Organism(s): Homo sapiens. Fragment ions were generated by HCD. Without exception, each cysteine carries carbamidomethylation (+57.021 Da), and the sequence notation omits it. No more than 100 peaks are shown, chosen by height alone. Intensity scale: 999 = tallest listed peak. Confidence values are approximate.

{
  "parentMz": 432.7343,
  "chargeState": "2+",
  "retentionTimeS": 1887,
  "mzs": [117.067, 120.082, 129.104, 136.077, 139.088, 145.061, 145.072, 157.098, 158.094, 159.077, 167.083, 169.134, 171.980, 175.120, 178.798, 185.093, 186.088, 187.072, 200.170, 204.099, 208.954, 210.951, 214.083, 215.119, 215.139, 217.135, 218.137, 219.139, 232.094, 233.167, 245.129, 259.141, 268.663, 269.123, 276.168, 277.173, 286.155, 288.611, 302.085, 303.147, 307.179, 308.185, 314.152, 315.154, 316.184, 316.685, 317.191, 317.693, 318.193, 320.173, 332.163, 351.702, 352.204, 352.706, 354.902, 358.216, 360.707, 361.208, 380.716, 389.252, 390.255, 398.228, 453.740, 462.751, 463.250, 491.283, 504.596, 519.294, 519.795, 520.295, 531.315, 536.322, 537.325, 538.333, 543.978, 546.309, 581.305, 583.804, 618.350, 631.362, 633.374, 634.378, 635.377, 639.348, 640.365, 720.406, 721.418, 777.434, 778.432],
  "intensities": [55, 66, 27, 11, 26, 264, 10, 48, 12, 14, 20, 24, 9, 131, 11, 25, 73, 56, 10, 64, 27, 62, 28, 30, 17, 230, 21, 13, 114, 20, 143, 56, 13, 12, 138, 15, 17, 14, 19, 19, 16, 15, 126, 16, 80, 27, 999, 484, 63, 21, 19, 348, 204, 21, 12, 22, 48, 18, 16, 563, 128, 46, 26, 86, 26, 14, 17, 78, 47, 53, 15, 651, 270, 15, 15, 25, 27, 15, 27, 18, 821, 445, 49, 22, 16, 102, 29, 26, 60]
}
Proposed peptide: SGSPFITR
Confidence in the match: 99%
Modified residues: none | Chemical formula: C38H61N11O12 | Theoretical neutral mass: 863.4501 Da | Share of listed intensity explained: 85% | Bonds covered: 7 of 7 | Observed mass: 863.454 Da
Ions assigned: y1 +R = 175.120, y2 +T = 276.168, y3 +I = 389.252, y4 +F = 536.322, y4++ = 268.663, y5 +P = 633.374, y5++ = 317.191, y6 +S = 720.406, y6++ = 360.707, y7 +G = 777.434, b2 +SG = 145.061, b3 +S = 232.094, y1-NH3 = 158.094, y2-NH3 = 259.141, y4-NH3 = 519.294, y6-H2O++ = 351.702, b3-H2O = 214.083, a2 = 117.067, a3 = 204.099, internal SP-CO = 157.098, internal SP-H2O = 167.083, internal SP = 185.093, internal IT = 215.139, internal PF-CO = 217.135, internal PF = 245.129, internal SPF-H2O = 314.152, internal SPF = 332.163, internal PFI = 358.216, imm F = 120.082, internal PF-CO isotope = 218.137, y2 isotope = 277.173, internal SPF-H2O isotope = 315.154, y5++ isotope = 317.693, y5++ 2nd isotope = 318.193, y6-H2O++ isotope = 352.204, y6-H2O++ 2nd isotope = 352.706, y6++ isotope = 361.208, y3 isotope = 390.255, y4-NH3 isotope = 520.295, y4 isotope = 537.325, y5 isotope = 634.378, y5 2nd isotope = 635.377